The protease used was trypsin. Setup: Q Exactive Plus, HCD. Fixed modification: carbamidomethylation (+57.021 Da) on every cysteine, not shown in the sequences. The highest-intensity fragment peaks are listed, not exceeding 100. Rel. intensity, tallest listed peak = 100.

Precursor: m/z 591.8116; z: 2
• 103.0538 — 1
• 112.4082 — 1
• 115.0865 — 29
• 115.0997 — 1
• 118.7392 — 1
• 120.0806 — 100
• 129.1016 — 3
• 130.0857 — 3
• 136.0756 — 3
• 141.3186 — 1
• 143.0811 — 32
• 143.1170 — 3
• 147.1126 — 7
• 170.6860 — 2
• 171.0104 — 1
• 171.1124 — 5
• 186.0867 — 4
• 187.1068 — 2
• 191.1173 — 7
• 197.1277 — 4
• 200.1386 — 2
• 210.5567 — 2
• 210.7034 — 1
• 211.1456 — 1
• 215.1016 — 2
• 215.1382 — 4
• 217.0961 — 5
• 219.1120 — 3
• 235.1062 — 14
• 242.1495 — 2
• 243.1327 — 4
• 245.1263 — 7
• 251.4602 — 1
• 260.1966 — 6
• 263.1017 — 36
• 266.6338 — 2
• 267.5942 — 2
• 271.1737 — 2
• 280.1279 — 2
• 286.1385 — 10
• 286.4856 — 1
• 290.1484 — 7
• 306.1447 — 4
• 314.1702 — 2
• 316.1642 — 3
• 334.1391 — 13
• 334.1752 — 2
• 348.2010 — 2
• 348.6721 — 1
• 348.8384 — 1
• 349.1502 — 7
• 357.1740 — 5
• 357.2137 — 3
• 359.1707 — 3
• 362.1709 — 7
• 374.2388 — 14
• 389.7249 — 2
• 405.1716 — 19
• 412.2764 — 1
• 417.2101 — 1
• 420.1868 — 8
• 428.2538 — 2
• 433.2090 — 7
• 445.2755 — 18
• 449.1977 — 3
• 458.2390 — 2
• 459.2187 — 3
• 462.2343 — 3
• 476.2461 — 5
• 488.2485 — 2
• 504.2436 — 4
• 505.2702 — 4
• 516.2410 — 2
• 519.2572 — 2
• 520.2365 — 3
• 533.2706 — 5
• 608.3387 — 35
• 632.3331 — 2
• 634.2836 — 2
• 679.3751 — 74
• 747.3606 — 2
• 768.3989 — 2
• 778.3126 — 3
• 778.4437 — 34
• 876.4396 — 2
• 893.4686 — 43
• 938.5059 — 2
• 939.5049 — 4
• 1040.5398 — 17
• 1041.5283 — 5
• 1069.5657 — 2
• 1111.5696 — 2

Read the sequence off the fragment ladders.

Precursor m/z 591.8116 at 2+ works out to 1181.609 Da neutral mass.

y series, read from the C-terminus, starting from water plus a proton (19.018):
y1 147.1126: +128.0948 = K
y2 260.1966: +113.0840 = L/I
y3 374.2388: +114.0422 = N
y4 445.2755: +71.0367 = A
y5 608.3387: +163.0632 = Y
y6 679.3751: +71.0364 = A
y7 778.4437: +99.0686 = V
y8 893.4686: +115.0249 = D
y9 1040.5398: +147.0712 = F
y10 1111.5696: +71.0298 = A
Going from the last y ion to the whole peptide (MH+): 71.05 = A

b series, read from the N-terminus, starting from a proton (1.007):
b2 143.0811: +142.0738 = possibly A + A
b3 290.1484: +147.0673 = F
b4 405.1716: +115.0232 = D
b5 504.2436: +99.0720 = V

matched_peptide = AAFDVAYANIK; calculated_mass = 1181.608 Da. These steps cannot tell L from I.

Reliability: 99%
Annotation:
120.0806  Imm-F
679.3751  y6
893.4686  y8
263.1017  internal FD
608.3387  y5
778.4437  y7
143.0811  b2
115.0865  a2
405.1716  b4
445.2755  y4
1040.5398  y9
235.1062  internal AY
374.2388  y3
334.1391  internal AFD
286.1385  internal DVA
420.1868  internal AYAN
433.2090  internal AFDV
191.1173  internal AF-28
290.1484  b3
349.1502  internal YAN
147.1126  y1
362.1709  internal FDV
260.1966  y2
171.1124  internal VA
476.2461  a5
504.2436  b5
306.1447  internal AYA
186.0867  internal AN
129.1016  y1-18
143.1170  internal VA-28
130.0857  y1-17
219.1120  internal AF
357.2137  y3-17
462.2343  internal YANI
136.0756  Imm-Y
215.1016  internal DV
334.1752  internal VAY
1111.5696  y10
187.1068  internal DV-28
876.4396  y8-17
389.7249  y7^2
428.2538  y4-17